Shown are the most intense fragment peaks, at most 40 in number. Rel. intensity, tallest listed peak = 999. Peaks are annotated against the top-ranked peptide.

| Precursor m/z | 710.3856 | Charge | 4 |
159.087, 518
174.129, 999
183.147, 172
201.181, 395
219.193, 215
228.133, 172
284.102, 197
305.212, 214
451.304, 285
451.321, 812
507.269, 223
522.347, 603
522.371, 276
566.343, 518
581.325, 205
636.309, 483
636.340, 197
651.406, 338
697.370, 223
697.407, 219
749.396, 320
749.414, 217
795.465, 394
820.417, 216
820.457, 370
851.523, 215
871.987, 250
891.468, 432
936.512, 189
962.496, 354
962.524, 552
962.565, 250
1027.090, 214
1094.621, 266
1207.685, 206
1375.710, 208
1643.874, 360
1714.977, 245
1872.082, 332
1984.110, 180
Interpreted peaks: y1+ (451.321); y2+ (566.343); b2+ (507.269); b3+ (636.309); b4+ (749.396); b6+ (891.468); b10+ (1375.710); whole tag (305.212)
Assignment: (+304.21)-SDELAAAWNIISPILNEMDK(+304.21)
Confidence: highly likely, 90%
Mods: an iTRAQ 8-plex tag on the N-terminus and an iTRAQ 8-plex tag on K20
Calculated mass: 2837.5095 Da
Bonds covered: 7 of 19
From protein: Glucose-6-phosphate 1-dehydrogenase (Ahy_A06g027291, A0A445CN56)
Species: Arachis hypogaea
Order taken from the database: S1-D2, A7-I10, I11-M18

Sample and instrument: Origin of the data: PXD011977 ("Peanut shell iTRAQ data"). This sample is of Arachis hypogaea origin. Proteomic identification and quantitation of peanut shells under different treatment conditions. Samples were iTRAQ-labelled, pooled into two multiplexed sets, and each set was separated into high-pH reversed-phase fractions analysed by LC-MS/MS. Sample details: run type: fraction series; material: shell; extract: high-pH reversed-phase peptide fraction; itraq channels: mixed treatment conditions. enzyme=trypsin. Data were collected on TripleTOF 5600.